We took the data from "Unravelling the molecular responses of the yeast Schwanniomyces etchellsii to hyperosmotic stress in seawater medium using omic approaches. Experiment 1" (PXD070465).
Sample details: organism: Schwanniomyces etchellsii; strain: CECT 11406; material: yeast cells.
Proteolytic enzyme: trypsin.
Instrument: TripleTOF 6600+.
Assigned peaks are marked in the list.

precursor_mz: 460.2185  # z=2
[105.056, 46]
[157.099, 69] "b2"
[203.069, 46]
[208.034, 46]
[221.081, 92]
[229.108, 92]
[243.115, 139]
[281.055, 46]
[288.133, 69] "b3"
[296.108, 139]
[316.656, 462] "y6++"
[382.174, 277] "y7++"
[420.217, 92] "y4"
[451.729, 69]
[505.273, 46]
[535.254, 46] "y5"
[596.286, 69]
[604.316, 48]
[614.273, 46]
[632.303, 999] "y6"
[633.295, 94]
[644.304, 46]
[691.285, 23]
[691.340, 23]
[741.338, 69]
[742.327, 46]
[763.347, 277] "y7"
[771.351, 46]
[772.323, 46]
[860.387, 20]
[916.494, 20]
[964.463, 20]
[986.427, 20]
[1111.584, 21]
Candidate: GVMPDGTSR (confidence 0.99)
Modified residues: none | Theoretical neutral mass: 918.4229 Da | Explained intensity: 62% | Bond coverage: 4 of 8 | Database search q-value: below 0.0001 | Measured neutral mass: 918.422 Da | Order not fixed by the main ion series: G1-V2, G6-R9